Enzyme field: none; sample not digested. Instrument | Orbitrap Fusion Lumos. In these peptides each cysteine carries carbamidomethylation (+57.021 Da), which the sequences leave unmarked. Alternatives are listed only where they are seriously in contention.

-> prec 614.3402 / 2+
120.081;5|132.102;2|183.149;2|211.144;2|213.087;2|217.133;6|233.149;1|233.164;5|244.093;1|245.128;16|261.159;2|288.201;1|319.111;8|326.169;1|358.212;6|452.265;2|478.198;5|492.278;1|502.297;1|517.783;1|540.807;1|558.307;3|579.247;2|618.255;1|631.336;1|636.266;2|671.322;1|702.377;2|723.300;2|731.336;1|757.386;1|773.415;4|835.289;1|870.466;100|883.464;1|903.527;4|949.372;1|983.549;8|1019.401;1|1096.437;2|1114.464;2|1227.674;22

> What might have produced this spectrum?
FPIPAAEVDRL (confidence 0.99)

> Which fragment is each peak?
120.081: imm F
132.102: y1
183.149: int. PI-CO
211.144: int. PI
217.133: a2
245.128: b2
288.201: y2
358.212: b3
492.278: y9++
502.297: y4
540.807: y10++
631.336: y5
702.377: y6
773.415: y7
870.466: y8
983.549: y9
1227.674: prec

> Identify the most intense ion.
m/z 870.466: y8, the last 8 residues (PAAEVDRL), charge 1+.

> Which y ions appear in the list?
y1, y2, y4, y5, y6, y7, y8, y9 and y10.

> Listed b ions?
b2 and b3.